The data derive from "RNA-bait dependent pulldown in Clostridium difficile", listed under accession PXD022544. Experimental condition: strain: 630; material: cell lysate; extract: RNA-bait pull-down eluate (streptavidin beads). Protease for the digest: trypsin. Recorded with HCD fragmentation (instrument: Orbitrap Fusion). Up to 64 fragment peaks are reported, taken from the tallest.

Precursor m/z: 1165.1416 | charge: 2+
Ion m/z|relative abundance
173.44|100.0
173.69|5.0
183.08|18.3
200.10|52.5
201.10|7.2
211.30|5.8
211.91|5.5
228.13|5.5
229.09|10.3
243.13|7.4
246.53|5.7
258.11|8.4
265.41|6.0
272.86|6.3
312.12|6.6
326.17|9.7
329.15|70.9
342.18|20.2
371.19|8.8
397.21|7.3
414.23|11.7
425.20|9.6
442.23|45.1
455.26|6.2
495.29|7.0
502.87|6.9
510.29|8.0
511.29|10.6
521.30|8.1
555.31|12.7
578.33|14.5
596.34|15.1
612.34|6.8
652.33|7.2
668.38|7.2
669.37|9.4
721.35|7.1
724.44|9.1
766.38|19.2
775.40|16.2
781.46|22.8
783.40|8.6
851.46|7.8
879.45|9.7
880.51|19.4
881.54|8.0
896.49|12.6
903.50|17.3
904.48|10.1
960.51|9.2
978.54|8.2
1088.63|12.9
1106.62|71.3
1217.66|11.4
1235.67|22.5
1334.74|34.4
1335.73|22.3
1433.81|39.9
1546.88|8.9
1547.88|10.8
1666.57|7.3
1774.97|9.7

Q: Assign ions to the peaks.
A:
y4 495.29
y5 +T 596.34
y6 +K 724.44
y7 +G 781.46
y10 +PEV 1106.62
y11 +E 1235.67
y12 +V 1334.74
y13 +V 1433.81
y14 +I 1546.88
y16 +NN 1774.97
b2 +AQ 200.10
b3 +E 329.15
b4 +L 442.23
b5 +I 555.31
b6 +N 669.37
b7 +N 783.40
b8 +I 896.49
y5-H2O 578.33
y10-H2O 1088.63
y11-H2O 1217.66
b2-NH3 183.08
b3-NH3 312.12
b4-NH3 425.20
b6-NH3 652.33
b7-NH3 766.38
b8-NH3 879.45
b9-NH3 978.54
a4 414.23
int. IN 228.13
int. NN 229.09
int. EL 243.13
int. QE 258.11
int. VEP 326.17
int. INN 342.18
int. QEL 371.19
int. LINN 455.26
int. PEVGK 511.29
int. PEVGKT 612.34
y14 isotope 1547.88

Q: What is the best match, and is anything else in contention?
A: AQELINNIVVEPEVGKTYKGK
ID confidence: 99%
Other contenders: none found